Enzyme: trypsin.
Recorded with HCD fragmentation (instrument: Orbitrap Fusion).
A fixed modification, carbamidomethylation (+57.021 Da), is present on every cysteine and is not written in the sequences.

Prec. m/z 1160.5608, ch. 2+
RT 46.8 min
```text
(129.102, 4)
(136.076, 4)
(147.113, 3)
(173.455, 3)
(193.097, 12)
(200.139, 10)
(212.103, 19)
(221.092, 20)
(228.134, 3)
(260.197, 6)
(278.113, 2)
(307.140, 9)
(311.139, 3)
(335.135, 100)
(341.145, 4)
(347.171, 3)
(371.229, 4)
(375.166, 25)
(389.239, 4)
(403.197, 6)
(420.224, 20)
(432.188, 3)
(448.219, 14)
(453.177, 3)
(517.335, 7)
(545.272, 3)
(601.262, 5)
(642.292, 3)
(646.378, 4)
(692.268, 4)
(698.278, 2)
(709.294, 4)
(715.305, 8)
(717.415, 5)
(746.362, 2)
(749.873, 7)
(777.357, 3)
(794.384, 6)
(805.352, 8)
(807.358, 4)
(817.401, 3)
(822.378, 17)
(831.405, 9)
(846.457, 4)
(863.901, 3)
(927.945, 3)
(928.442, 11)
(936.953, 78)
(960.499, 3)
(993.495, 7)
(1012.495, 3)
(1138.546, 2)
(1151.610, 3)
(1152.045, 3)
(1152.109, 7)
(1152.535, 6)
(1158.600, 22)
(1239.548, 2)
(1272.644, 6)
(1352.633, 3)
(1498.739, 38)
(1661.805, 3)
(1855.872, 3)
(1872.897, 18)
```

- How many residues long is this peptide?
  20 residues long.

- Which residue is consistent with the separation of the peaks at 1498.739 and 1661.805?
  The spacing comes out at 163.066. That corresponds to tyrosine (Y), residue mass 163.063.

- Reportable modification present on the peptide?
  No, nothing to report.

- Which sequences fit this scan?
  GYNIPNYPENPTNEAEKEIK
Chance of being right: 99%

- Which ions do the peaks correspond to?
  129.102: y1-H2O; 136.076: imm. Y; 147.113: y1; 193.097: a2; 200.139: NI-CO internal; 212.103: PN internal; 221.092: b2; 228.134: NI internal; 260.197: y2; 278.113: YN internal; 307.140: a3; 335.135: b3; 341.145: PEN internal; 371.229: y3-H2O; 375.166: PNY internal; 389.239: y3; 420.224: a4; 448.219: b4; 517.335: y4; 545.272: b5; 601.262: PNYPE internal; 642.292: b6-NH3; 646.378: y5; 715.305: PNYPEN internal; 717.415: y6; 749.873: y13++; 794.384: a7; 805.352: b7-NH3; 822.378: b7; 831.405: y14++; 846.457: y7; 927.945: y16-H2O++; 928.442: y16-NH3++; 936.953: y16++; 960.499: y8; 993.495: y17++; 1152.045: precursor-NH3++; 1158.600: y10; 1272.644: y11; 1498.739: y13; 1661.805: y14; 1855.872: y16-NH3; 1872.897: y16

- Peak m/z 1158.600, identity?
  m/z 1158.600 = y10; the last 10 residues (PTNEAEKEIK), charge 1+.

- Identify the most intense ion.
  m/z: 335.135 | Ion: b3 | Description: the first 3 residues (GYN), charge 1+